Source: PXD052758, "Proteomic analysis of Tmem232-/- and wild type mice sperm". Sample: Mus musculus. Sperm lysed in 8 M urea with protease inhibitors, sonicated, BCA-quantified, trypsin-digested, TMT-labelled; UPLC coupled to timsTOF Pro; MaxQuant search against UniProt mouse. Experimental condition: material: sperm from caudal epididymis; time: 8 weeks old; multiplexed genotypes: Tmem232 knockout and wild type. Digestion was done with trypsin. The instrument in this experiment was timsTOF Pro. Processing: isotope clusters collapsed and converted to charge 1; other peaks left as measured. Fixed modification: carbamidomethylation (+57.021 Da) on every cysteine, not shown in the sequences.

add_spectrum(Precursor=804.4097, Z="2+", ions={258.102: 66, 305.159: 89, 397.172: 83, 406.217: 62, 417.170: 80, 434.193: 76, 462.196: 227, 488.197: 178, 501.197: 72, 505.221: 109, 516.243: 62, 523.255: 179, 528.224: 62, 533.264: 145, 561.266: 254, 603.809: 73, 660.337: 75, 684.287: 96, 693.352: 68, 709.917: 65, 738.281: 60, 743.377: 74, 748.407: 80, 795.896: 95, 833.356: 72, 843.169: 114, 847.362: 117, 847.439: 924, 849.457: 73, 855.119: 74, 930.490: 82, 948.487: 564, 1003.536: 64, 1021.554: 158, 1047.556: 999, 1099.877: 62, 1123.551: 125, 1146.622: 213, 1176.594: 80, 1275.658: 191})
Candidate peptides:
1. GFQEVVTPNIFNSR (prob. 0.90)
Elemental formula: C72H110N20O22
Mass error: -3.4 ppm
Backbone bonds with an ion: 6 of 13
Species: Mus musculus
Residues whose order the peaks leave open: G1-Q3, P8-I10, F11-R14
Peak annotations:
- a3, 305.16
- b4, 462.20
- y4, 523.26
- b5, 561.27
- b6, 660.34
- y12-H2O^2, 693.35
- b7-H2O, 743.38
- prec-NH3^2, 795.90
- y7, 847.44
- y8, 948.49
- y9, 1047.56
- y10, 1146.62
- y11, 1275.66